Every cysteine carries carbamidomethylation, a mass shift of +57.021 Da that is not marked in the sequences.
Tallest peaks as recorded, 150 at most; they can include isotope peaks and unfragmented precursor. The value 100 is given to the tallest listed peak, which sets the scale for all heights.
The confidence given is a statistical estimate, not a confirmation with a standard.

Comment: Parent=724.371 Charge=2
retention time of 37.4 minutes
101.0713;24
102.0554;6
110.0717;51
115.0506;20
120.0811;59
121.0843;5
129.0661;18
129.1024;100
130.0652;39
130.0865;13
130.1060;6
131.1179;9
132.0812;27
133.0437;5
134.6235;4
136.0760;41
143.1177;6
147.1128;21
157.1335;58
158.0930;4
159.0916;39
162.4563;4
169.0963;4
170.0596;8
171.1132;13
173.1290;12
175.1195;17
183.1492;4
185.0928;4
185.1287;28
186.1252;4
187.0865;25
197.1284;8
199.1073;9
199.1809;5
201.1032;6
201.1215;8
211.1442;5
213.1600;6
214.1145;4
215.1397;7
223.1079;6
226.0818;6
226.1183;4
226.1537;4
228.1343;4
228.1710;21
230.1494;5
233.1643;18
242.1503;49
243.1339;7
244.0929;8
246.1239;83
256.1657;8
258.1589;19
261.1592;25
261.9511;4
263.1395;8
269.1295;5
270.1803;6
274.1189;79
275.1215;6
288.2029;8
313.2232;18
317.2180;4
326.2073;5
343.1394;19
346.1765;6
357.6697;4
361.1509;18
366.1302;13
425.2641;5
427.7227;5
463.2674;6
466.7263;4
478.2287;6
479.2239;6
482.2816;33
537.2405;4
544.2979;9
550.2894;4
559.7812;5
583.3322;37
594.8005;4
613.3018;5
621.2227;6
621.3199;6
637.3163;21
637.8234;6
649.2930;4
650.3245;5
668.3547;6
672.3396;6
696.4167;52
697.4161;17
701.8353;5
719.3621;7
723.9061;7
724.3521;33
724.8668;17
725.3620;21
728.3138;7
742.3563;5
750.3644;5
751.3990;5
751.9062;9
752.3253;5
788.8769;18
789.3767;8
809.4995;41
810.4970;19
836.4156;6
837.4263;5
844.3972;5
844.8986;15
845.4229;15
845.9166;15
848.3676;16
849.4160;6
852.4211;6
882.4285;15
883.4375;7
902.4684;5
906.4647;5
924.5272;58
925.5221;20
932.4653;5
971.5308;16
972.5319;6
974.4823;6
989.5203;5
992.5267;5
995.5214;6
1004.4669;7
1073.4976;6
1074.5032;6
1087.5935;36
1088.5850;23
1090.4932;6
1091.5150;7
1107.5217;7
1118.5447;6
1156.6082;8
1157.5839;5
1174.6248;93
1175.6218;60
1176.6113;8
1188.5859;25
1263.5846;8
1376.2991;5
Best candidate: SWSYDILTGHIR (99%)
Modified residues: none | Explained intensity: 40% | Protein's organism: Homo sapiens | Residues the ladder does not order: S1-W2
Explained peaks:
- y10+, 1174.6248
- a2+, 246.1239
- b2+, 274.1189
- y10+ isotope, 1175.6218
- y8+, 924.5272
- y6+, 696.4167
- immonium H, 110.0717
- y7+, 809.4995
- immonium Y, 136.0760
- immonium W, 159.0916
- y5+, 583.3322
- y9+, 1087.5935
- y4+, 482.2816
- b11++, 637.3163
- b3-H2O+, 343.1394
- y7+ isotope, 810.4970
- b3+, 361.1509
- y1+, 175.1195
- y6+ isotope, 697.4161
- SYD internal, 366.1302
- y9++, 544.2979
- y10-H2O+, 1156.6082
- y2+, 288.2029
- LT-H2O internal, 197.1284
- LT internal, 215.1397
- b11++ isotope, 637.8234
- y11-NH3++, 672.3396
- b2+ isotope, 275.1215
- b6+, 752.3253
- y3+, 425.2641
- y1-NH3+, 158.0930

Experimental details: Species: Homo sapiens. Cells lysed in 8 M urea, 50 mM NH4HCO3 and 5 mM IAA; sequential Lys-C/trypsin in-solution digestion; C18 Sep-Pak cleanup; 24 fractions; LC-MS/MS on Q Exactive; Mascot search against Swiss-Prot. Precursor fragmentation: HCD.